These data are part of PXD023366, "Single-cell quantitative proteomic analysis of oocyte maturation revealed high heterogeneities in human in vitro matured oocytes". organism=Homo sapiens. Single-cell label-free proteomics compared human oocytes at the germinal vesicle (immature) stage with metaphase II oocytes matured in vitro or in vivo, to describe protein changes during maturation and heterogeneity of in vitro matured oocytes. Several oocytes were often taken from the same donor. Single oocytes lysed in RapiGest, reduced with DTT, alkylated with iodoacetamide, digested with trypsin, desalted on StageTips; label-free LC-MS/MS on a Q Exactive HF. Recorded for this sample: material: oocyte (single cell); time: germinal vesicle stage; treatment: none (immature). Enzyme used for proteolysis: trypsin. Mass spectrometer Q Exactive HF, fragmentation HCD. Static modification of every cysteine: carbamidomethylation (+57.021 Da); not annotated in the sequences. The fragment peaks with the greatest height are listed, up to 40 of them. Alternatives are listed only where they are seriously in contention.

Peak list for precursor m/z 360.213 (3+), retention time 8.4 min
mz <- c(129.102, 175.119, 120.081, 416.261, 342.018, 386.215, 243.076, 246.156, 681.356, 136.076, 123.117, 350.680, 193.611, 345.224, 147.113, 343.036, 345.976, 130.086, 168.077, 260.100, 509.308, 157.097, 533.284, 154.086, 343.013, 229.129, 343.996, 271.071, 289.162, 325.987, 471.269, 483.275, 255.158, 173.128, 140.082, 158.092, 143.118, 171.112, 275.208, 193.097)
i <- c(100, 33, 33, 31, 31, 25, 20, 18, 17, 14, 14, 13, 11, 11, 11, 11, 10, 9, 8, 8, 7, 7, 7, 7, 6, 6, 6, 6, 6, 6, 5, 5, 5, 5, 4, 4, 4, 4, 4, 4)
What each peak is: 147.113 [y1] | 275.208 [y2] | 509.308 [y4] | 255.158 [y4(2+)] | 681.356 [y6] | 483.275 [y9(2+)] | 129.102 [y1-H2O] | 130.086 [y1-NH3] | 120.081 [imm F]
Match: LKGVGDSFKK
How sure: very strong
Modifications: none
Elemental formula: C49H83N13O14
Calculated mass: 1077.6182 Da
Share of listed intensity explained: 36%
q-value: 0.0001
Protein match: Hypoxia up-regulated protein 1 (HYOU1, Q9Y4L1)
Residues: 521-530
Order not shown by the fragments: K2-V4, G5-D6, S7-F8